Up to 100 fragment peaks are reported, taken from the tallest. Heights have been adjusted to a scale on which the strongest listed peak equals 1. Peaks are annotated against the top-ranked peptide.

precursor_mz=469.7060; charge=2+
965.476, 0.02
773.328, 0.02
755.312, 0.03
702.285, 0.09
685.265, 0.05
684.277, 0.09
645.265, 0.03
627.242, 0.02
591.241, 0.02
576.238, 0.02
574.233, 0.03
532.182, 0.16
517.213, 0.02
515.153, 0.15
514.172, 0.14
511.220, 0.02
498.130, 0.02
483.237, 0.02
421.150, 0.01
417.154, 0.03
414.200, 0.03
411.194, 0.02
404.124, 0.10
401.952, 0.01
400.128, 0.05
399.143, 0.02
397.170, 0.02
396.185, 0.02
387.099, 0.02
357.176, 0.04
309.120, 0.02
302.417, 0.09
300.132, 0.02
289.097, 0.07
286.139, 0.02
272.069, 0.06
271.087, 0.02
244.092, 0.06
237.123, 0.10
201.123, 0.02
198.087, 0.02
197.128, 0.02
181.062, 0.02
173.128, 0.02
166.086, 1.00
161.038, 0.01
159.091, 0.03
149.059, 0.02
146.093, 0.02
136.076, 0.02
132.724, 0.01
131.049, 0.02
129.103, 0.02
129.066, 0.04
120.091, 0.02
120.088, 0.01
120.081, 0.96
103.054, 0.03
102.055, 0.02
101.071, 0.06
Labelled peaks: 166.086: y1; 237.123: y2; 289.097: b2; 417.154: b3; 532.182: b4; 645.265: b5; 702.285: b6; 773.328: b7; 271.087: b2-H2O; 272.069: b2-NH3; 399.143: b3-H2O; 400.128: b3-NH3; 514.172: b4-H2O; 515.153: b4-NH3; 684.277: b6-H2O; 685.265: b6-NH3; 755.312: b7-H2O; 101.071: a1; 129.066: internal GA; 244.092: internal QD; 286.139: internal DLG; 357.176: internal QDL; 404.124: internal C[+57.0215]QD; 414.200: internal QDLG; 120.081: imm. F
Plausible peptides:
* QC[+57.0215]QDLGAF | 99%
Modified residues: carbamidomethylation on C2; Monoisotopic mass: 937.3964 Da; Explained intensity: 82%; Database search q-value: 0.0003; Protein match: Complement C3 (C3, P01024); Protein's organism: Homo sapiens; Measured neutral mass: 937.397 Da; Residues the ladder does not order: Q1-C2

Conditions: Taxonomy: Homo sapiens. The sample: material: synovial fluid; clinical group: knee osteoarthritis. Enzyme: trypsin. How were the spectra acquired? On Q Exactive HF-X, using HCD.